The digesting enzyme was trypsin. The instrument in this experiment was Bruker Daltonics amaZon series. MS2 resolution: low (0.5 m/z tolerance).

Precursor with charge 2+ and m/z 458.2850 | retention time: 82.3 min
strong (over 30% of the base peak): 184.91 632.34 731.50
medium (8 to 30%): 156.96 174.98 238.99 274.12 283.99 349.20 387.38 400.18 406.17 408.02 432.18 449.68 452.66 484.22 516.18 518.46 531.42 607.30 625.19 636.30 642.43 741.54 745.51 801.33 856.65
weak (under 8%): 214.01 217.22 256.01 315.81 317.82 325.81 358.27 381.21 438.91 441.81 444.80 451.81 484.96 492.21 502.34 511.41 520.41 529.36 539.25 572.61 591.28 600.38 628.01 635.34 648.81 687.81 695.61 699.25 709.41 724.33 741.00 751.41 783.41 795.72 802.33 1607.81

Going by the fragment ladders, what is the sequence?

Precursor m/z 458.2850, charge 2+, neutral mass 914.555 Da.

Reading the y ions from the C-terminus, with water plus a proton (19.018) as the start:
y1 174.98: +155.96 = R
y2 274.12: +99.14 = V
y3 387.38: +113.26 = L/I
y4 518.46: +131.08 = M
y5 632.34: +113.88 = N
y6 731.50: +99.16 = V
Beyond the last y ion, up to the whole peptide (MH+): 184.06 = a gap that may be A + L/I, or P + S (this step gives no order)

Beginning at a proton (1.007), read the b ions from the N-terminus:
b2 184.91: +183.90 = a gap that may be A + L/I, or P + S (this step gives no order)
b3 283.99: +99.08 = V
b5 529.36: +245.37 = a gap that may be M + N (this step gives no order)
b6 642.43: +113.07 = L/I
b7 741.54: +99.11 = V
Taking water and the last b ion from MH+ leaves 156.01 = R

Reading, N- to C-terminus: [183.90]VNMLVR (unresolved stretches are given as masses). Any L could be I.

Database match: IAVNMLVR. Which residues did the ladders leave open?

- IA: calculated 184.121, observed 183.90
The whole peptide comes to 914.537 Da, against 914.555 measured.

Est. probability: 0.99
Peak assignments: {"y(1) +R": 174.98, "y(2) +V": 274.12, "y(3) +L": 387.38, "y(4) +M": 518.46, "y(5) +N": 632.34, "y(6) +V": 731.50, "b(2) +IA": 184.91, "b(3) +V": 283.99, "b(5) +NM": 529.36, "b(6) +L": 642.43, "b(7) +V": 741.54, "b(4)-NH3": 381.21, "b(5)-H2O": 511.41, "b(6)-NH3": 625.19, "b(7)-NH3": 724.33, "a(2) or y(1)-H2O": 156.96}